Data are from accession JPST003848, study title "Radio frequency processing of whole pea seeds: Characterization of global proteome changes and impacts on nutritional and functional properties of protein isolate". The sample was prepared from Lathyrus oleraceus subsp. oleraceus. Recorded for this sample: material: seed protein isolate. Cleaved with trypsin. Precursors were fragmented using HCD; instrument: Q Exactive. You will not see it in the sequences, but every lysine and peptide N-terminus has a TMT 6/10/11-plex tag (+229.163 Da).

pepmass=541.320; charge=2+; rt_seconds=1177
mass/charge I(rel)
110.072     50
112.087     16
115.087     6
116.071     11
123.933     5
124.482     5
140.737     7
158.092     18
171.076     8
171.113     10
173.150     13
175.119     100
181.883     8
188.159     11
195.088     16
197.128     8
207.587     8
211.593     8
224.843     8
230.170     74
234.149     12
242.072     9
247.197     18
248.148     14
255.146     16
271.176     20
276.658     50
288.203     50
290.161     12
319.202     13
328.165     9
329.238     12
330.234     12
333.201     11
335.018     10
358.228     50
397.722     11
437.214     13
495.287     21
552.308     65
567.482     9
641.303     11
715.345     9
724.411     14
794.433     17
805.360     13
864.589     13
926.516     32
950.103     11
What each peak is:
y1 175.119
y2 288.203
y6 724.411
b1 358.228
b2 495.287
b3 552.308
b4(2+) 333.201
b5 794.433
b5(2+) 397.722
y1-NH3 158.092
y2-NH3 271.176
a1 330.234
internal GI 171.113
internal HG 195.088
internal HGIE 437.214
imm H 110.072
imm R-NH3 112.087
tag ion 230.170
Candidate sequences:
* QHGIEIR [98%]
PTMs: only the fixed ones; Elemental formula: C44[13C]4H81N14[15N]O13; Theoretical neutral mass: 1080.6243 Da; Share of listed intensity explained: 60%; Bond coverage: 6 of 6; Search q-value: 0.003; Neutral mass: 1080.625 Da